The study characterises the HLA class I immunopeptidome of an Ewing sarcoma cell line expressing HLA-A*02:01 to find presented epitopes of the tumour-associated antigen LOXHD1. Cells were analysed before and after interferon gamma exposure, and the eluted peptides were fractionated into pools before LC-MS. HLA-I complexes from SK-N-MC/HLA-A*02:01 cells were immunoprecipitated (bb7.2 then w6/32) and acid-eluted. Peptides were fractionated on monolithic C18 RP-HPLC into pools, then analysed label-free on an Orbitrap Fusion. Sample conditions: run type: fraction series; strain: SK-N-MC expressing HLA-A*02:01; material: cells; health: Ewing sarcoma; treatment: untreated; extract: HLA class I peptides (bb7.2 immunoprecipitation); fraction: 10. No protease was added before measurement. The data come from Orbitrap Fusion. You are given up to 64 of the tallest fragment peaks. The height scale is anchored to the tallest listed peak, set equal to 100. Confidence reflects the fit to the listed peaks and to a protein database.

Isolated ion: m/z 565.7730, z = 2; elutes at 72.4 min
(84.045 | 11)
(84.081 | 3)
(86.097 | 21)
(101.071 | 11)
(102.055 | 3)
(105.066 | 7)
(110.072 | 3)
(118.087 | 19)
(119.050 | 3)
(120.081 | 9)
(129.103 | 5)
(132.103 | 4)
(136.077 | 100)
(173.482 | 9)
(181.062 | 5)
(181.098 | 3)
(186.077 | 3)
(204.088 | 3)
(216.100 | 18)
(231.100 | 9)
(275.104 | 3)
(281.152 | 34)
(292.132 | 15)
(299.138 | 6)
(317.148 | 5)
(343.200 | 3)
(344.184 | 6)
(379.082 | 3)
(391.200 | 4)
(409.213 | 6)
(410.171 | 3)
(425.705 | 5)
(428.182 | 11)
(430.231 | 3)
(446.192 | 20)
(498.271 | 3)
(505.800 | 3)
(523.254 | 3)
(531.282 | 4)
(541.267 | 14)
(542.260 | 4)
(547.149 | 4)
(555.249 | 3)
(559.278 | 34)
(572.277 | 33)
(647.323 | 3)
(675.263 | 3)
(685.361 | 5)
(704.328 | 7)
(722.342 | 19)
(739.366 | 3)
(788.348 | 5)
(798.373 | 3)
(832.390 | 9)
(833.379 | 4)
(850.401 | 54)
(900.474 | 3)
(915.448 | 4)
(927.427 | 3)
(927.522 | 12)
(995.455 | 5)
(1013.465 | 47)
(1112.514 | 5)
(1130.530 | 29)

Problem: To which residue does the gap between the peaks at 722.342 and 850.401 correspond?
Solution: Subtraction gives 128.059, which matches the residue mass of glutamine (Q) (128.059).

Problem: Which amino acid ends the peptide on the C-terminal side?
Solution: Valine, V.

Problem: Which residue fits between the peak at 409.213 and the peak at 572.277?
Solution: The gap equals 163.064 and corresponds to tyrosine (Y), which has a residue mass of 163.063.

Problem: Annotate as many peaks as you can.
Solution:
- y1, 118.087
- y2, 281.152
- y3, 409.213
- y4, 572.277
- y5, 685.361
- y7, 915.448
- b2, 216.100
- b3, 317.148
- b4, 446.192
- b5, 559.278
- b6, 722.342
- b7, 850.401
- b8, 1013.465
- y3-H2O, 391.200
- y4-NH3, 555.249
- b3-H2O, 299.138
- b4-H2O, 428.182
- b5-H2O, 541.267
- b6-H2O, 704.328
- b7-H2O, 832.390
- b7-NH3, 833.379
- b8-H2O, 995.455
- a5, 531.282
- internal TE, 231.100
- internal YQ, 292.132
- internal TEI, 344.184
- imm(E-H2O), 84.045
- imm(L/I), 86.097
- imm(Q), 101.071
- imm(E), 102.055
- imm(Y), 136.077

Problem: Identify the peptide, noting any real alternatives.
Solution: SQTEIYQYV (confidence 0.99)

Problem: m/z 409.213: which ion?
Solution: The peak at m/z 409.213 is assigned to y3, which represents the last 3 residues (QYV), charge 1+.